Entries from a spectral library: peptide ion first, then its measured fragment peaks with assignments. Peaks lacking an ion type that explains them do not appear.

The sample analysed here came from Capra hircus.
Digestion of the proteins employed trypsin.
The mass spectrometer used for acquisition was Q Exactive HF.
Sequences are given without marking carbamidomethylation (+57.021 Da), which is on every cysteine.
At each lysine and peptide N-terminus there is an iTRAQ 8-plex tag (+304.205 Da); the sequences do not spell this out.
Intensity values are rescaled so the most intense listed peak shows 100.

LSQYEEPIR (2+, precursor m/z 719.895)
(101.0709, 11) "immonium Q"
(102.0549, 11) "immonium E"
(112.0868, 8) "immonium R-NH3"
(136.0757, 14) "immonium Y"
(158.0921, 11) "y1-NH3"
(175.1189, 81) "y1"
(183.1491, 36) "int. PI-CO"
(211.1441, 19) "int. PI"
(216.0976, 14) "int. SQ"
(259.0938, 7) "int. EE"
(271.1768, 16) "y2-NH3"
(293.1152, 9) "int. YE"
(368.2293, 70) "y3-NH3"
(379.1619, 6) "int. SQY"
(385.2559, 100) "y3"
(390.2988, 11) "a1"
(418.2930, 53) "b1"
(422.1570, 7) "int. YEE"
(487.3179, 8) "b2-H2O"
(496.2910, 9) "y4-H2O"
(505.3235, 14) "b2"
(514.2986, 45) "y4"
(615.3773, 8) "b3-H2O"
(633.3839, 22) "b3"
(643.3412, 16) "y5"
(768.4506, 7) "a4"
(796.4515, 13) "b4"
(806.4044, 28) "y6"
(917.4333, 11) "y7-NH3"
(925.4913, 20) "b5"
(934.4624, 22) "y7"
(1021.4947, 100) "y8"
(1054.5325, 20) "b6"
Reliability: very strong

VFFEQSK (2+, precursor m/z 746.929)
(305.2080, 47) "tag ion"
(376.2804, 31) "a1"
(404.2764, 100) "b1"
(451.3123, 40) "y1"
(523.3516, 7) "a2"
(538.3441, 19) "y2"
(551.3477, 32) "b2"
(648.3994, 6) "y3-H2O"
(698.4083, 11) "b3"
(827.4579, 9) "b4"
(942.5232, 6) "y5"
Reliability: very strong

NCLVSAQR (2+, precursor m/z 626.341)
(101.0713, 29) "immonium Q"
(112.0872, 14) "immonium R-NH3"
(133.0431, 17) "immonium C(cam)"
(158.0925, 17) "y1-NH3"
(175.1190, 100) "y1"
(286.1513, 29) "y2-NH3"
(305.2096, 15) "tag ion"
(419.2526, 45) "b1"
(443.2368, 10) "y4-H2O"
(444.2217, 18) "y4-NH3"
(461.2460, 44) "y4"
(560.3165, 37) "y5"
(579.2792, 50) "b2"
(664.3746, 21) "a3"
(673.4006, 29) "y6"
(692.3620, 39) "b3"
(791.4321, 25) "b4"
(833.4295, 38) "y7"
(860.4595, 10) "b5-H2O"
Reliability: strong

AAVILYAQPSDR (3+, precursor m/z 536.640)
(101.0711, 11) "immonium Q"
(136.0758, 77) "immonium Y"
(158.0928, 9) "y1-NH3"
(175.1198, 34) "y1"
(200.1036, 7) "int. AQ"
(226.1182, 11) "int. QP"
(376.2466, 45) "b1"
(377.1785, 7) "y3"
(419.2864, 8) "a2"
(447.2822, 70) "b2"
(457.2053, 17) "y4-NH3"
(474.2339, 36) "y4"
(518.3541, 16) "a3"
(546.3508, 100) "b3"
(584.2795, 8) "y5-H2O"
(585.2612, 13) "y5-NH3"
(602.2809, 8) "y5"
(659.4354, 34) "b4"
(673.3265, 21) "y6"
(772.5291, 8) "b5"
(836.3930, 21) "y7"
(949.4756, 9) "y8"
Reliability: very strong

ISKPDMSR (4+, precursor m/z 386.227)
(112.0870, 8) "immonium R-NH3"
(158.0926, 15) "y1-NH3"
(175.1187, 48) "y1"
(245.1250, 25) "y2-NH3"
(262.1518, 12) "y2"
(303.1396, 47) "y5^2"
(344.1263, 7) "int. PDM"
(375.1805, 9) "y3-H2O"
(376.1656, 6) "y3-NH3"
(390.2984, 10) "a1"
(393.1921, 98) "y3"
(418.2929, 46) "b1"
(469.3195, 7) "b3^2"
(487.3137, 14) "b2-H2O"
(505.3267, 11) "b2"
(508.2182, 100) "y4"
(562.8056, 9) "y7^2"
(587.2619, 7) "y5-H2O"
(588.2422, 9) "y5-NH3"
(605.2709, 82) "y5"
Reliability: very strong